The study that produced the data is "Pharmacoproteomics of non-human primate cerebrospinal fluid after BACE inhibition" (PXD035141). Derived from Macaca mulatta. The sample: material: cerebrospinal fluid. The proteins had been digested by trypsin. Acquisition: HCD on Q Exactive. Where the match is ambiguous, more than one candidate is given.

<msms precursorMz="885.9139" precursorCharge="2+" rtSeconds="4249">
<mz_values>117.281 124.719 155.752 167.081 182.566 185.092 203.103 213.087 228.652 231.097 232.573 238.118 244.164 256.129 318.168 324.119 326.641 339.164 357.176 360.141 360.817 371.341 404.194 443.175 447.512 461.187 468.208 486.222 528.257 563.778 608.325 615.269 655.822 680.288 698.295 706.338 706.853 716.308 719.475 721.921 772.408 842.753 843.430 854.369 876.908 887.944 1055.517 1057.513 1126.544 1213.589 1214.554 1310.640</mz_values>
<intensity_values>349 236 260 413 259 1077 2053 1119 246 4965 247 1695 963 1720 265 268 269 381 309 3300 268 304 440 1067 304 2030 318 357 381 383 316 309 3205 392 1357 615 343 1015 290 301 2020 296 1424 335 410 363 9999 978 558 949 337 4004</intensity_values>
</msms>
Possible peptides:
- TEETPSAPDAPAVTC[Carbamidomethyl]PK, 0.99
Molecular formula: C74H119N19O29S
Monoisotopic mass: 1769.8142 Da
Precursor error: -0.5 ppm
Intensity explained: 85%
Cleavages seen: 10 of 16
Precursor neutral mass: 1769.813 Da
Order not shown by the fragments: T1-E2, P8-D9, P11-T14, P16-K17
Fragment ions: y2 = 244.164; y3 = 404.194; y7 = 772.408; y8 = 843.430; y10 = 1055.517; y10 2+ = 528.257; y11 = 1126.544; y11 2+ = 563.778; y12 = 1213.589; y13 = 1310.640; y13 2+ = 655.822; y14 2+ = 706.338; b2 = 231.097; b3 = 360.141; b4 = 461.187; b7 = 716.308; b2-H2O = 213.087; b4-H2O = 443.175; b7-H2O = 698.295; a2 = 203.103; p-H2O 2+ = 876.908; internal PS-H2O = 167.081; internal PS = 185.092; internal PSA-H2O = 238.118; internal PSA = 256.129; internal TPSA = 357.176; internal PSAPD = 468.208